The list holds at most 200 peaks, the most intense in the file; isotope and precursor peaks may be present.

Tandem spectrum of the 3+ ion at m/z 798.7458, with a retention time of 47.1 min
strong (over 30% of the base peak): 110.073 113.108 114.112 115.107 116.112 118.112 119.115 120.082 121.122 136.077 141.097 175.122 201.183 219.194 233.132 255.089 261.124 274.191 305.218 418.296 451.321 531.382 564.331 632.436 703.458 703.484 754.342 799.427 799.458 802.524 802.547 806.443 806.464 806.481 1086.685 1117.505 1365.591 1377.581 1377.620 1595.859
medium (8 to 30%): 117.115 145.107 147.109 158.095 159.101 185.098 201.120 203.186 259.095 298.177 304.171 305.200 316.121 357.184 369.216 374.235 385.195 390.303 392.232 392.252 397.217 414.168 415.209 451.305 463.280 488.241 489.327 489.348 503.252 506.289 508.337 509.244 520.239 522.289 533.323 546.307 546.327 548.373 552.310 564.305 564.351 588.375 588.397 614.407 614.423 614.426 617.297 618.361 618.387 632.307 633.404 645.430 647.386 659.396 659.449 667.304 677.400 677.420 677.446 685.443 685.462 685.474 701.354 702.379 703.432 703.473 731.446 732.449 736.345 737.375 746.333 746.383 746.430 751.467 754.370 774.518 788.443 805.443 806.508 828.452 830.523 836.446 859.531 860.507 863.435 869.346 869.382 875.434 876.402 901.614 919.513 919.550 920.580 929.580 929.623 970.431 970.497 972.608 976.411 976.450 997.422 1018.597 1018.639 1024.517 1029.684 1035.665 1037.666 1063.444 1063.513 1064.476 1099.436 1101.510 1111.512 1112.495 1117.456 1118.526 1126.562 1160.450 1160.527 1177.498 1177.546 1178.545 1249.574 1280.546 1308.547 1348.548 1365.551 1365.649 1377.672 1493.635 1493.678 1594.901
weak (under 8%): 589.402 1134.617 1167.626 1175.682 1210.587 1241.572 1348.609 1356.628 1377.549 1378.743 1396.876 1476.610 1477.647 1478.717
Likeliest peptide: (itraq8)-ILTAVVQGMNSTEENNDVR
Reliability: firm, 99%
PTMs: an iTRAQ 8-plex tag on the N-terminus
Chemical formula: C92[13C]7H168N29[15N]O36S
Monoisotopic mass: 2393.2163 Da
Backbone bonds with an ion: 16 of 18
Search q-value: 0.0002
Precursor neutral mass: 2393.216 Da
Interpreted peaks:
b1 418.30
b4 703.46
y1 175.12
y2 274.19
reporter 113.11
b5 802.52
reporter 118.11
reporter 119.12
reporter 115.11
reporter 116.11
b2 531.38
reporter 121.12
b8 1086.69
reporter 114.11
b3 632.44
y12 1365.59
b4-H2O 685.46
reporter 117.12
y1-NH3 158.10
y5 617.30
b6 901.61
y9 1063.44
y4 503.25
b3-H2O 614.43
a1 390.30
y8 976.45
y6 746.33
y10 1177.50
y12-NH3 1348.55
y11 1308.55
y13 1493.64
y13-NH3 1476.61

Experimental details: The sample was taken from Arachis hypogaea. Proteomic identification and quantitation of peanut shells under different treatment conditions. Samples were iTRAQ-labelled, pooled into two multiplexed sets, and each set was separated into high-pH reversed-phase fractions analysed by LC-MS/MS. The sample: run type: fraction series; material: shell; extract: high-pH reversed-phase peptide fraction; itraq channels: mixed treatment conditions. Proteolytic enzyme: trypsin. The data come from TripleTOF 5600.